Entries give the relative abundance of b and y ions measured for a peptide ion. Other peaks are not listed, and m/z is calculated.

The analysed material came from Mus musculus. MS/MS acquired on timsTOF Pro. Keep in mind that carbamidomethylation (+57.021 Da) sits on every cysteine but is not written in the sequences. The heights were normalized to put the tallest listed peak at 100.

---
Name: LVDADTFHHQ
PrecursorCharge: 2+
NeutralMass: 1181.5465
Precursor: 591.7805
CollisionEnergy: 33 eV
productMz: [1069.470, 1036.485, 970.401, 899.426, 855.374, 784.337, 669.310, 615.298, 568.263, 421.194, 399.224, 328.187]
rel: [49, 61, 49, 52, 84, 46, 77, 68, 26, 41, 63, 100]
assignment: ["y9", "b9", "y8", "b8", "y7", "y6", "y5", "b6", "y4", "y3", "b4", "b3"]

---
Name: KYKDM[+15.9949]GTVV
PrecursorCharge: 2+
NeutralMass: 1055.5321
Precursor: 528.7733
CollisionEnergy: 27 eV
productMz: [939.460, 928.444, 840.392, 765.381, 739.344, 682.323, 637.286, 535.287, 522.259, 420.261, 375.224]
rel: [58, 54, 85, 66, 59, 41, 21, 56, 28, 46, 100]
assignment: ["b8", "y8", "b7", "y7", "b6", "b5", "y6", "b4", "y5", "b3", "y4"]

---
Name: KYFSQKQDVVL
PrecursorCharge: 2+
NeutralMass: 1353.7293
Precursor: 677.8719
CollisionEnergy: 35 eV
productMz: [1063.578, 1025.505, 916.510, 910.478, 829.478, 782.420, 701.419, 654.325, 573.324, 526.266, 439.234]
rel: [35, 73, 28, 69, 76, 63, 52, 85, 71, 100, 87]
assignment: ["y9", "b8", "y8", "b7", "y7", "b6", "y6", "b5", "y5", "b4", "b3"]

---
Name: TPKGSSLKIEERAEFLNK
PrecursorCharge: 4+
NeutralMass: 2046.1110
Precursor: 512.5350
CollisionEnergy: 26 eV
productMz: [1006.532, 893.989, 837.446, 799.467, 763.912, 745.422, 688.880, 671.372, 650.351, 624.833, 568.291, 558.288, 521.308, 521.301, 503.769, 374.240]
rel: [32, 48, 86, 43, 62, 90, 60, 47, 42, 66, 100, 45, 48, 43, 72, 42]
assignment: ["y8", "b16(2+)", "b15(2+)", "b8", "b14(2+)", "y12(2+)", "y11(2+)", "b7", "y5", "y10(2+)", "y9(2+)", "b6", "y4", "b10(2+)", "y8(2+)", "y3"]